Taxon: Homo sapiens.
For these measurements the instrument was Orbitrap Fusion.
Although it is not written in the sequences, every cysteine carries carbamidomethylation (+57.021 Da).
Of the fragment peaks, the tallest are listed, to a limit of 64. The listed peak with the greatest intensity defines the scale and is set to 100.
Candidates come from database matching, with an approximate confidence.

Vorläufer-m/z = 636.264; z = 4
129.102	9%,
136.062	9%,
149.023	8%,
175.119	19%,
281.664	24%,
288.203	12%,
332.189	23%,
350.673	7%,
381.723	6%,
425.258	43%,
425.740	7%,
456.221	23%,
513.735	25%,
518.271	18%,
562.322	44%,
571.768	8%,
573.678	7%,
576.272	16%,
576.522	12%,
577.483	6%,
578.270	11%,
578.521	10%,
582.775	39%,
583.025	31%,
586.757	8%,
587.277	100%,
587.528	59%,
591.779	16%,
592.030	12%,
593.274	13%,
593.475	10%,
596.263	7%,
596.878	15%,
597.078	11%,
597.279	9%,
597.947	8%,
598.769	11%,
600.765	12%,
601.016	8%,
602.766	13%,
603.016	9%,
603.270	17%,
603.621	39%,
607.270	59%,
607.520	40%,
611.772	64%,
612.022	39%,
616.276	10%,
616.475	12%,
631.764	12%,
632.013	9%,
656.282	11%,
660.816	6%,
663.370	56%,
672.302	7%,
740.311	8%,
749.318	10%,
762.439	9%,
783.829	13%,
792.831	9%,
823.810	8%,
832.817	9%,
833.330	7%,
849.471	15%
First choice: ERREEQT(ph)DTS(ph)DGESVTHHIR [medium, 75%] / ERREEQT(ph)DT(ph)SDGESVTHHIR [very low, 25%]
These differ only in where the modification sits.
Source protein: Guanine nucleotide-binding protein-like 1 (GNL1, P36915) | Protein's organism: Homo sapiens
Peak labels, taking the likeliest candidate:
175.12 y1
288.20 y2
425.26 y3
562.32 y4
281.66 y4(2+)
663.37 y5
332.19 y5(2+)
762.44 y6
381.72 y6(2+)
849.47 y7
518.27 y9(2+)
350.67 b5(2+)
660.82 y12-H3PO4(2+)
456.22 b7-H3PO4(2+)
513.74 b8-H3PO4(2+)
611.77 parent-H3PO4(4+)
631.76 parent-H2O(4+)
632.01 parent-NH3(4+)
612.02 parent-H3PO4(4+)+i